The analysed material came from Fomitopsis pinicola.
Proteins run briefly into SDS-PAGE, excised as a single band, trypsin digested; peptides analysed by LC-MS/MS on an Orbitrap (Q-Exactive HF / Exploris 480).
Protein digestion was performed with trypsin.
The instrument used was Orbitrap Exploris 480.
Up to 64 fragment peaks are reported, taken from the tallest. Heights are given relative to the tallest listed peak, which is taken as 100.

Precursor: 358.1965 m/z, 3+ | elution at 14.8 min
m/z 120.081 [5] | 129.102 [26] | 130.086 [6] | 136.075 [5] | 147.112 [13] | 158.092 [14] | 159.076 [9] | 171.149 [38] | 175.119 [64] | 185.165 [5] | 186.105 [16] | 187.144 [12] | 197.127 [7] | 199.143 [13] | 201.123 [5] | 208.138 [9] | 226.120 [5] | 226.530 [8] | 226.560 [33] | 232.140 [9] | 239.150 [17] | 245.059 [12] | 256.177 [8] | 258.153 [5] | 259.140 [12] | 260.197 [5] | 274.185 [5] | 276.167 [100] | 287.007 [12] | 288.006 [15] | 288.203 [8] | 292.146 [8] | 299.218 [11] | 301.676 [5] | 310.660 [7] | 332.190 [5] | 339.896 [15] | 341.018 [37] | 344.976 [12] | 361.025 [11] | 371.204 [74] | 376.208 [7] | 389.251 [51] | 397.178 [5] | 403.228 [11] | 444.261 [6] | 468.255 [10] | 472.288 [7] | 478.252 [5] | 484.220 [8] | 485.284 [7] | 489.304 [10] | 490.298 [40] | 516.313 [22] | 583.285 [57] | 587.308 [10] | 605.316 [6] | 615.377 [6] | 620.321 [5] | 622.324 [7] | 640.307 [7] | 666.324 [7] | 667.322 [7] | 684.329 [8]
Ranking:
#1 VRDPDTLTR [0.99]
Molecular formula: C44H77N15O16
Theoretical neutral mass: 1071.5673 Da
Share of listed intensity explained: 51%
Bonds covered: 7 of 8
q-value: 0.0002
Measured neutral mass: 1071.568 Da
Interpreted peaks:
* 120.081 = b2-NH3++
* 158.092 = y1-NH3
* 175.119 = y1
* 186.105 = b3++
* 226.120 = b4-NH3++
* 239.150 = b2-NH3
* 256.177 = b2
* 258.153 = y2-H2O
* 259.140 = y2-NH3
* 276.167 = y2
* 292.146 = b5++
* 371.204 = b3
* 389.251 = y3
* 468.255 = b4
* 472.288 = y4-H2O
* 478.252 = y8-H2O++
* 490.298 = y4
* 583.285 = b5
* 666.324 = b6-H2O
* 684.329 = b6